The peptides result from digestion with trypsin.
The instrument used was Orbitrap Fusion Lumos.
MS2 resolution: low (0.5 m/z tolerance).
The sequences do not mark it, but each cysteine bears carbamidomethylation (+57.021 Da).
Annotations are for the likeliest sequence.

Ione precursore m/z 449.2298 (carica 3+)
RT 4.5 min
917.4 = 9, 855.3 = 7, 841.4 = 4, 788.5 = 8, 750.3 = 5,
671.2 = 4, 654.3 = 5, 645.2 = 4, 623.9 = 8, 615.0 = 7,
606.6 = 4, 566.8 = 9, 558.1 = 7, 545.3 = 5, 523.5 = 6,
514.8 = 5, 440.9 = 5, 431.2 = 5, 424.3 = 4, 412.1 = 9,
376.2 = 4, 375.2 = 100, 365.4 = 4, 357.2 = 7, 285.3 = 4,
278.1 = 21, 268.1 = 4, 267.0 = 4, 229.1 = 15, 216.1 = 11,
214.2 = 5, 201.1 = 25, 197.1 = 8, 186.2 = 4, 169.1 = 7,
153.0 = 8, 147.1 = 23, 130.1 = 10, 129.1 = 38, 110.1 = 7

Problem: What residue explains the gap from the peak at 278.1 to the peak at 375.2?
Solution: The peaks are 97.1 apart, matching proline (P) with residue mass 97.1.

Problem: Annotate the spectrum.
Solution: [(129.1, "y1-H2O"), (147.1, "y1"), (186.2, "a2"), (197.1, "b2-NH3"), (214.2, "b2"), (278.1, "y2"), (357.2, "y3-H2O"), (375.2, "y3"), (376.2, "y3 isotope"), (412.1, "b4-NH3"), (523.5, "y9^2"), (545.3, "y5"), (566.8, "y10^2"), (623.9, "y11^2"), (788.5, "y7"), (917.4, "y8")]

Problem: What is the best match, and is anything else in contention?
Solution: VNSKEENGIPMK 99%

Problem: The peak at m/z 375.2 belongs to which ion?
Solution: Assignment for m/z 375.2: y3, i.e. the last 3 residues (PMK), charge 1+.

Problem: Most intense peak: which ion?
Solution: It is y3 at m/z 375.2: the last 3 residues (PMK), charge 1+.

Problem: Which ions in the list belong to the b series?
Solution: b2.

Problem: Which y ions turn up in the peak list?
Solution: y1, y2, y3, y5, y7, y8, y9, y10 and y11.